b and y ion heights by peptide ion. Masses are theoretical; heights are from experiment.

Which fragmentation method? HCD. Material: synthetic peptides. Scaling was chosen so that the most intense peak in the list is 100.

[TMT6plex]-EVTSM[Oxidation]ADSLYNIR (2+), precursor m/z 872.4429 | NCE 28
1. m/z: 175.1190; Int: 30 [y1]
2. m/z: 288.2030; Int: 10 [y2]
3. m/z: 359.2128; Int: 60 [b1]
4. m/z: 458.2812; Int: 30 [b2]
5. m/z: 559.3289; Int: 20 [b3]
6. m/z: 646.3609; Int: 10 [b4]
7. m/z: 765.4254; Int: 100 [y6]
8. m/z: 864.4334; Int: 30 [b6]
9. m/z: 951.4894; Int: 10 [y8]
10. m/z: 979.4604; Int: 40 [b7]
11. m/z: 1179.5764; Int: 10 [b9]

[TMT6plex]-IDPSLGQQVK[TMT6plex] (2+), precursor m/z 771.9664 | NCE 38
1. m/z: 343.2543; Int: 21 [b1]
2. m/z: 376.2757; Int: 29 [y1]
3. m/z: 458.2812; Int: 100 [b2]
4. m/z: 475.3441; Int: 13 [y2]
5. m/z: 543.3295; Int: 1 [y8 2+]
6. m/z: 555.3340; Int: 2 [b3]
7. m/z: 603.4027; Int: 9 [y3]
8. m/z: 642.3660; Int: 7 [b4]
9. m/z: 731.4613; Int: 3 [y4]
10. m/z: 755.4501; Int: 5 [b5]
11. m/z: 788.4828; Int: 12 [y5]
12. m/z: 812.4716; Int: 3 [b6]
13. m/z: 901.5668; Int: 4 [y6]
14. m/z: 940.5301; Int: 4 [b7]
15. m/z: 988.5989; Int: 3 [y7]
16. m/z: 1068.5887; Int: 7 [b8]
17. m/z: 1085.6516; Int: 28 [y8]
18. m/z: 1167.6571; Int: 2 [b9]
19. m/z: 1200.6786; Int: 4 [y9]

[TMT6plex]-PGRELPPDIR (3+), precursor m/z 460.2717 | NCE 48
1. m/z: 175.1190; Int: 65 [y1]
2. m/z: 270.6764; Int: 17 [b3 2+]
3. m/z: 288.2030; Int: 100 [y2]
4. m/z: 299.1714; Int: 1 [y5 2+]
5. m/z: 335.1977; Int: 16 [b4 2+]
6. m/z: 384.2444; Int: 9 [b2]
7. m/z: 391.7397; Int: 13 [b5 2+]
8. m/z: 403.2299; Int: 2 [y3]
9. m/z: 440.2661; Int: 6 [b6 2+]
10. m/z: 488.7925; Int: 2 [b7 2+]
11. m/z: 500.2827; Int: 4 [y4]
12. m/z: 540.3455; Int: 1 [b3]
13. m/z: 546.3060; Int: 3 [b8 2+]
14. m/z: 597.3355; Int: 6 [y5]
15. m/z: 669.3881; Int: 2 [b4]

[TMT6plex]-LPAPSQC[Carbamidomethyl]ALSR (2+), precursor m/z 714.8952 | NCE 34
1. m/z: 175.1190; Int: 9 [y1]
2. m/z: 262.1510; Int: 2 [y2]
3. m/z: 343.2543; Int: 100 [b1]
4. m/z: 440.3070; Int: 3 [b2]
5. m/z: 446.2722; Int: 2 [y4]
6. m/z: 459.7267; Int: 12 [y8 2+]
7. m/z: 495.2453; Int: 2 [y9 2+]
8. m/z: 511.3441; Int: 13 [b3]
9. m/z: 543.7717; Int: 6 [y10 2+]
10. m/z: 606.3028; Int: 2 [y5]
11. m/z: 695.4290; Int: 2 [b5]
12. m/z: 734.3614; Int: 2 [y6]
13. m/z: 821.3934; Int: 3 [y7]
14. m/z: 823.4875; Int: 3 [b6]
15. m/z: 918.4462; Int: 15 [y8]
16. m/z: 983.5182; Int: 2 [b7]
17. m/z: 989.4833; Int: 4 [y9]
18. m/z: 1054.5553; Int: 3 [b8]
19. m/z: 1086.5360; Int: 96 [y10]
20. m/z: 1167.6394; Int: 1 [b9]
21. m/z: 1254.6714; Int: 2 [b10]

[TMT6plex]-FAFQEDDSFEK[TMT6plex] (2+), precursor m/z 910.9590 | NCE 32
1. m/z: 376.2757; Int: 69 [y1]
2. m/z: 377.2386; Int: 78 [b1]
3. m/z: 448.2757; Int: 78 [b2]
4. m/z: 505.3183; Int: 28 [y2]
5. m/z: 595.3442; Int: 46 [b3]
6. m/z: 652.3867; Int: 20 [y3]
7. m/z: 723.4027; Int: 40 [b4]
8. m/z: 739.4188; Int: 100 [y4]
9. m/z: 852.4453; Int: 29 [b5]
10. m/z: 854.4457; Int: 55 [y5]
11. m/z: 967.4723; Int: 52 [b6]
12. m/z: 969.4727; Int: 34 [y6]
13. m/z: 1082.4993; Int: 72 [b7]
14. m/z: 1098.5153; Int: 31 [y7]
15. m/z: 1169.5312; Int: 14 [b8]
16. m/z: 1226.5739; Int: 24 [y8]
17. m/z: 1316.5996; Int: 12 [b9]
18. m/z: 1373.6422; Int: 35 [y9]
19. m/z: 1444.6793; Int: 38 [y10]
20. m/z: 1445.6422; Int: 38 [b10]

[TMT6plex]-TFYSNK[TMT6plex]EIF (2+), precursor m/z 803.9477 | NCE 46
1. m/z: 279.1703; Int: 2 [y2]
2. m/z: 331.2179; Int: 100 [b1]
3. m/z: 478.2863; Int: 75 [b2]
4. m/z: 600.3448; Int: 6 [b6 2+]
5. m/z: 641.3496; Int: 45 [b3]
6. m/z: 664.8661; Int: 7 [b7 2+]
7. m/z: 728.3817; Int: 29 [b4]
8. m/z: 765.4708; Int: 7 [y4]
9. m/z: 842.4246; Int: 27 [b5]
10. m/z: 879.5137; Int: 4 [y5]
11. m/z: 966.5458; Int: 7 [y6]
12. m/z: 1129.6091; Int: 4 [y7]

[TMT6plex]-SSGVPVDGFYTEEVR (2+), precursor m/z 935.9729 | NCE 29
1. m/z: 175.1190; Int: 14 [y1]
2. m/z: 274.1874; Int: 24 [y2]
3. m/z: 317.2022; Int: 13 [b1]
4. m/z: 403.2299; Int: 8 [y3]
5. m/z: 404.2343; Int: 7 [b2]
6. m/z: 461.2557; Int: 16 [b3]
7. m/z: 560.3242; Int: 93 [b4]
8. m/z: 633.3203; Int: 2 [y5]
9. m/z: 656.3144; Int: 5 [y11 2+]
10. m/z: 756.4453; Int: 8 [b6]
11. m/z: 796.3835; Int: 2 [y6]
12. m/z: 871.4723; Int: 91 [b7]
13. m/z: 928.4937; Int: 6 [b8]
14. m/z: 943.4520; Int: 1 [y7]
15. m/z: 1000.4734; Int: 100 [y8]
16. m/z: 1075.5621; Int: 8 [b9]
17. m/z: 1115.5004; Int: 7 [y9]
18. m/z: 1214.5688; Int: 2 [y10]
19. m/z: 1238.6255; Int: 4 [b10]
20. m/z: 1311.6216; Int: 96 [y11]
21. m/z: 1339.6731; Int: 2 [b11]
22. m/z: 1410.6899; Int: 2 [y12]
23. m/z: 1467.7114; Int: 7 [y13]
24. m/z: 1468.7157; Int: 7 [b12]
25. m/z: 1554.7434; Int: 11 [y14]
26. m/z: 1597.7583; Int: 14 [b13]
27. m/z: 1696.8268; Int: 7 [b14]

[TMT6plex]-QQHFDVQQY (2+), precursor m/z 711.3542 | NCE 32
1. m/z: 182.0812; Int: 5 [y1]
2. m/z: 310.1397; Int: 4 [y2]
3. m/z: 358.2288; Int: 5 [b1]
4. m/z: 385.7110; Int: 7 [b4 2+]
5. m/z: 438.1983; Int: 1 [y3]
6. m/z: 443.2245; Int: 100 [b5 2+]
7. m/z: 486.2874; Int: 15 [b2]
8. m/z: 492.7587; Int: 28 [b6 2+]
9. m/z: 556.7880; Int: 28 [b7 2+]
10. m/z: 620.8173; Int: 7 [b8 2+]
11. m/z: 623.3463; Int: 21 [b3]
12. m/z: 770.4147; Int: 7 [b4]
13. m/z: 885.4417; Int: 29 [b5]
14. m/z: 984.5101; Int: 12 [b6]
15. m/z: 1112.5686; Int: 8 [b7]

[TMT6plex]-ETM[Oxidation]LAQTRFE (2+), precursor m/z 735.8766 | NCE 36
1. m/z: 148.0604; Int: 10 [y1]
2. m/z: 295.1288; Int: 52 [y2]
3. m/z: 359.2128; Int: 100 [b1]
4. m/z: 451.2299; Int: 21 [y3]
5. m/z: 460.2605; Int: 33 [b2]
6. m/z: 552.2776; Int: 11 [y4]
7. m/z: 588.8159; Int: 25 [b8 2+]
8. m/z: 607.2959; Int: 18 [b3]
9. m/z: 662.3500; Int: 14 [b9 2+]
10. m/z: 680.3362; Int: 10 [y5]
11. m/z: 720.3799; Int: 15 [b4]
12. m/z: 751.3734; Int: 17 [y6]
13. m/z: 791.4171; Int: 13 [b5]
14. m/z: 864.4574; Int: 13 [y7]
15. m/z: 919.4756; Int: 8 [b6]
16. m/z: 1011.4928; Int: 1 [y8]
17. m/z: 1020.5233; Int: 2 [b7]
18. m/z: 1112.5405; Int: 3 [y9]

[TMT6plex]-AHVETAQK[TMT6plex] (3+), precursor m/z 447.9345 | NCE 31
1. m/z: 219.6367; Int: 22 [b2 2+]
2. m/z: 269.1710; Int: 19 [b3 2+]
3. m/z: 301.2073; Int: 4 [b1]
4. m/z: 333.6923; Int: 65 [b4 2+]
5. m/z: 376.2757; Int: 61 [y1]
6. m/z: 384.2161; Int: 30 [b5 2+]
7. m/z: 438.2662; Int: 100 [b2]
8. m/z: 504.3343; Int: 57 [y2]
9. m/z: 537.3347; Int: 22 [b3]
10. m/z: 575.3714; Int: 29 [y3]
11. m/z: 666.3773; Int: 15 [b4]
12. m/z: 676.4191; Int: 40 [y4]
13. m/z: 805.4617; Int: 13 [y5]